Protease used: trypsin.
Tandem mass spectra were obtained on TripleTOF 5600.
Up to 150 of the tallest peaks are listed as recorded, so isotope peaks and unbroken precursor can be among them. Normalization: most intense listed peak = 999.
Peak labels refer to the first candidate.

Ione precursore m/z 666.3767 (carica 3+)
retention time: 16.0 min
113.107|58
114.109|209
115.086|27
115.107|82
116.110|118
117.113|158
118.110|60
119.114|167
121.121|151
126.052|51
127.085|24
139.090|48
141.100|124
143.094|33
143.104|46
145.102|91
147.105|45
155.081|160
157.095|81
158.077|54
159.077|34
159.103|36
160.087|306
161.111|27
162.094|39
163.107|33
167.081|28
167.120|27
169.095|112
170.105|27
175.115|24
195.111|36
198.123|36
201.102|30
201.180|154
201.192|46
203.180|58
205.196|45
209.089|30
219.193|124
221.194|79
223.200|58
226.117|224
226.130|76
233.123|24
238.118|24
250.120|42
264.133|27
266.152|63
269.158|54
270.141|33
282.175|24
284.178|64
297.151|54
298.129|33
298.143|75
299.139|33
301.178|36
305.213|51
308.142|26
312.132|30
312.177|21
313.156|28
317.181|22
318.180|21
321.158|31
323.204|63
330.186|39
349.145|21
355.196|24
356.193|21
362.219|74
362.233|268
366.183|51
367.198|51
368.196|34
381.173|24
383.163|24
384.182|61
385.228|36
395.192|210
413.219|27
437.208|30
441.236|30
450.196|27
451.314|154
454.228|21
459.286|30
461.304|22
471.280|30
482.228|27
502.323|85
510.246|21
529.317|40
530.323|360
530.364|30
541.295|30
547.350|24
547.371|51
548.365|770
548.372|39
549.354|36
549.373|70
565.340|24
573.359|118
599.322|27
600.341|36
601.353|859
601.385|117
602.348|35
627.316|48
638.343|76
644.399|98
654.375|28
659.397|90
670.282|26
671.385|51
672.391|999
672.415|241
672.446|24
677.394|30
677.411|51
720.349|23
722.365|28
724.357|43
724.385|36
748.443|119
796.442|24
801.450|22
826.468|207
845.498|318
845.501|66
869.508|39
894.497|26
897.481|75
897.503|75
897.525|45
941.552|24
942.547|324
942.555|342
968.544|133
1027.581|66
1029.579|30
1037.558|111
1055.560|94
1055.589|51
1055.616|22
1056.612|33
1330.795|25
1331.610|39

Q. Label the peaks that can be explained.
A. 113.11 reporter | 114.11 reporter | 115.11 reporter | 116.11 reporter | 117.11 reporter | 118.11 reporter | 119.11 reporter | 121.12 reporter | 127.09 int. PG-CO | 155.08 int. PG | 159.08 int. AS | 169.10 int. PA | 195.11 int. PP | 226.12 int. APG | 305.21 tag ion | 362.23 b1+ | 395.19 int. PPAE | 451.31 y1+ | 459.29 b2+ | 502.32 a3+ | 530.32 b3+ | 548.37 y2+ | 549.37 y2+ isotope | 601.35 b4+ | 644.40 a5+ | 654.38 b5-H2O+ | 659.40 y3-H2O+ | 672.39 b5+ | 677.41 y3+ | 748.44 y4+ | 826.47 b7+ | 845.50 y5+ | 869.51 a8+ | 897.50 b8+ | 942.56 y6+ | 968.54 b9+ | 1027.58 a10+ | 1029.58 y7+ | 1037.56 b10-H2O+ | 1055.59 b10+

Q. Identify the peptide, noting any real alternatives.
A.
  (itraq8)-GPAAAPGAASPPAEPK(itraq8), probability 0.99